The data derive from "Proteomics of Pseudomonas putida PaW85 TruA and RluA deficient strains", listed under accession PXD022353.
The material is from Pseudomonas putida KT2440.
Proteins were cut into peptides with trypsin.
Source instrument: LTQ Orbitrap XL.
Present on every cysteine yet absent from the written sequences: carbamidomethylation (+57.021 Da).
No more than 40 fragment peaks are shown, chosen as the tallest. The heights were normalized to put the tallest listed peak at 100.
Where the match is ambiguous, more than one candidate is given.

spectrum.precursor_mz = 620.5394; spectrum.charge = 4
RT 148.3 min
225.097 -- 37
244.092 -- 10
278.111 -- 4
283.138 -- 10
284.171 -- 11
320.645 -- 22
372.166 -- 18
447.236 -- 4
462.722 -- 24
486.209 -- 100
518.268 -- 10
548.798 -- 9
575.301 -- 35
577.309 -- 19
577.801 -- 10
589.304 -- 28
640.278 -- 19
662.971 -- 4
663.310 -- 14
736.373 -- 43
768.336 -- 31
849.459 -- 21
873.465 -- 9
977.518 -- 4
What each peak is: [(284.17, "y2 +HK"), (447.24, "y3 +Y"), (518.27, "y4 +A"), (589.30, "y5 +A"), (736.37, "y6 +F"), (849.46, "y7 +L"), (977.52, "y8 +Q"), (225.10, "b2 +SH"), (372.17, "b3 +F"), (486.21, "b4 +N"), (640.28, "b6 +PG"), (320.65, "b6 2+"), (768.34, "b7 +Q"), (278.11, "int(YN)"), (283.14, "int(PGQ)")]
Matches:
* SHFNPGQYNAEEQQLFAAYHK (99%)
PTMs: none | Theoretical neutral mass: 2478.1353 Da | Error: -2.7 ppm | Share of listed intensity explained: 73% | Protein: OLD protein-like TOPRIM domain-containing protein (PP_3680, Q88GP0) | Residues: 600-620 | Protein's organism: Pseudomonas putida | Residues whose order the peaks leave open: S1-H2, P5-G6, Y8-Q13, H20-K21